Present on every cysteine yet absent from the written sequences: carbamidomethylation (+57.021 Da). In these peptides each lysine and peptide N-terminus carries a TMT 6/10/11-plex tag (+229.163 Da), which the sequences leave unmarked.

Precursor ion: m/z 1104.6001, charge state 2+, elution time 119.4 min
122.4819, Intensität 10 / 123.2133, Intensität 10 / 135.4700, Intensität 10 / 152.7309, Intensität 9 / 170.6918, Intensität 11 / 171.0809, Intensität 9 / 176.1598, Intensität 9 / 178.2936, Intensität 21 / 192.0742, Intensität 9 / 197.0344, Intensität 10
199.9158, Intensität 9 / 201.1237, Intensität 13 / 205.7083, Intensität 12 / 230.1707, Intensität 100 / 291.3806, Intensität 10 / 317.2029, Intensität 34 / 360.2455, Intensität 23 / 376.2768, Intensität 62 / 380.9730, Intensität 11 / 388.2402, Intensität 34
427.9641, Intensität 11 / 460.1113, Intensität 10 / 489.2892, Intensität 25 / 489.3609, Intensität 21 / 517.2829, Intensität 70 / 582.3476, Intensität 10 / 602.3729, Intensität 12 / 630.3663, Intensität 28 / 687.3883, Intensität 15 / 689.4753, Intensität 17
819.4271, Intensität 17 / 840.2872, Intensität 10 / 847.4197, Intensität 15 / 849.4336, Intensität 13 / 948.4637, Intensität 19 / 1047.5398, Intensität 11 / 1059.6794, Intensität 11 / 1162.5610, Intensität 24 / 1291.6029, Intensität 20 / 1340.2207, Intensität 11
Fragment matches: 376.2768 y_1, 489.3609 y_2, 689.4753 y_4, 317.2029 b_1, 388.2402 b_2, 517.2829 b_3, 630.3663 b_4, 687.3883 b_5, 847.4197 b_6, 948.4637 b_7, 1047.5398 b_8, 1162.5610 b_9, 1291.6029 b_10, 360.2455 a_2, 489.2892 a_3, 602.3729 a_4, 819.4271 a_6, 201.1237 int(TV), 230.1707 intact tag
Candidate sequences:
  SAELGCTVDEVESLIK | confident
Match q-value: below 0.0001; Source protein: Spectrin beta chain (Sptbn2, Q68FG2); Species: Mus musculus; Order not fixed by the main ion series: V11-E12, S13-L14

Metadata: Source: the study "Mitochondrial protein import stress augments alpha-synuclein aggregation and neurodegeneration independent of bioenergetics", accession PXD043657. Sample from Mus musculus. Recorded for this sample: material: spinal cord, Triton X-100 insoluble fraction; extract: 0.5% Triton X-100 insoluble fraction. Digestion of the proteins employed trypsin. The spectra were recorded on Orbitrap Fusion Lumos.